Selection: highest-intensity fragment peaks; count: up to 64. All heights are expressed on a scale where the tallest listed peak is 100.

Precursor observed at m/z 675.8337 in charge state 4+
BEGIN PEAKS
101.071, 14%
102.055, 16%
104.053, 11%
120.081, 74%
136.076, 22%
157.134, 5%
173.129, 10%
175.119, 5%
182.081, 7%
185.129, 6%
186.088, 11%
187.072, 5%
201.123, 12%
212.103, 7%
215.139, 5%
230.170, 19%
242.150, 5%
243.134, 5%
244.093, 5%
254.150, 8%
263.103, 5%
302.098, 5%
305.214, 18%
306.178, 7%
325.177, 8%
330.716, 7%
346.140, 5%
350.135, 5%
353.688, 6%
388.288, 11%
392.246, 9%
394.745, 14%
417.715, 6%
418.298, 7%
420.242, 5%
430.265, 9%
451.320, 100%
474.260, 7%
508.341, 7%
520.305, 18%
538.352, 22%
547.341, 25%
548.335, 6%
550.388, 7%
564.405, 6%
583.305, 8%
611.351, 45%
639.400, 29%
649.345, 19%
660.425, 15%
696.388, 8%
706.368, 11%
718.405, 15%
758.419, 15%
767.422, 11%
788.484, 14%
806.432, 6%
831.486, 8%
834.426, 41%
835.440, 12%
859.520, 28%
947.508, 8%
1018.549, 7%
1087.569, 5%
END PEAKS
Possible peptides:
1) [+304.2071]-SQEGQLASLEDSFDMFC[+57.0215]K[+304.2071]	99%
Molecular formula: C104[13C]14H184N24[15N]4O39S2; Calculated monoisotopic mass: 2699.3068 Da; Precursor error: -0.4 ppm; Backbone bonds with an ion: 10 of 17; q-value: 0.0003
What each peak is:
BEGIN PEAKS
101.071, 14% <imm(Q)>
102.055, 16% <imm(E)>
104.053, 11% <imm(M)>
120.081, 74% <imm(F)>
136.076, 22% <n/a>
157.134, 5% <internal LA-CO>
173.129, 10% <internal SL-CO>
175.119, 5% <n/a>
182.081, 7% <n/a>
185.129, 6% <internal LA>
186.088, 11% <internal GQ>
187.072, 5% <internal EG>
201.123, 12% <internal SL>
212.103, 7% <n/a>
215.139, 5% <internal LE-CO>
230.170, 19% <n/a>
242.150, 5% <internal QL>
243.134, 5% <internal LE>
244.093, 5% <n/a>
254.150, 8% <n/a>
263.103, 5% <internal FD>
302.098, 5% <n/a>
305.214, 18% <cleaved tag>
306.178, 7% <y2^2+>
325.177, 8% <n/a>
330.716, 7% <n/a>
346.140, 5% <n/a>
350.135, 5% <internal DSF>
353.688, 6% <n/a>
388.288, 11% <n/a>
392.246, 9% <b1>
394.745, 14% <n/a>
417.715, 6% <n/a>
418.298, 7% <n/a>
420.242, 5% <n/a>
430.265, 9% <n/a>
451.320, 100% <y1>
474.260, 7% <n/a>
508.341, 7% <n/a>
520.305, 18% <b2>
538.352, 22% <n/a>
547.341, 25% <n/a>
548.335, 6% <n/a>
550.388, 7% <n/a>
564.405, 6% <n/a>
583.305, 8% <n/a>
611.351, 45% <y2>
639.400, 29% <n/a>
649.345, 19% <b3>
660.425, 15% <n/a>
696.388, 8% <n/a>
706.368, 11% <b4>
718.405, 15% <n/a>
758.419, 15% <y3>
767.422, 11% <n/a>
788.484, 14% <n/a>
806.432, 6% <a5>
831.486, 8% <n/a>
834.426, 41% <b5>
835.440, 12% <n/a>
859.520, 28% <n/a>
947.508, 8% <b6>
1018.549, 7% <b7>
1087.569, 5% <b8-H2O>
END PEAKS
Looks chimeric with: [+304.2071]-LEIQAIADDITSK[+304.2071], 3+, precursor 675.73. Ions: y2 = 538.352, b2 = 547.341, y3 = 639.400, b3 = 660.425, b4 = 788.484, b5 = 859.520

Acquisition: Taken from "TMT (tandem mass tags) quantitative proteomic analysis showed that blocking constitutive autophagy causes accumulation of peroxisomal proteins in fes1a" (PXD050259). Species sampled: Arabidopsis thaliana. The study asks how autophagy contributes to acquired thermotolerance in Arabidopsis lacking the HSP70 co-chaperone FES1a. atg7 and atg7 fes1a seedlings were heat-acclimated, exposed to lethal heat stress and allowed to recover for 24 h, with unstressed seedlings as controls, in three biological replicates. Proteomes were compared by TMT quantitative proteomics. The proteins had been digested by trypsin. The measurements used Q Exactive HF as the mass spectrometer and HCD for fragmentation.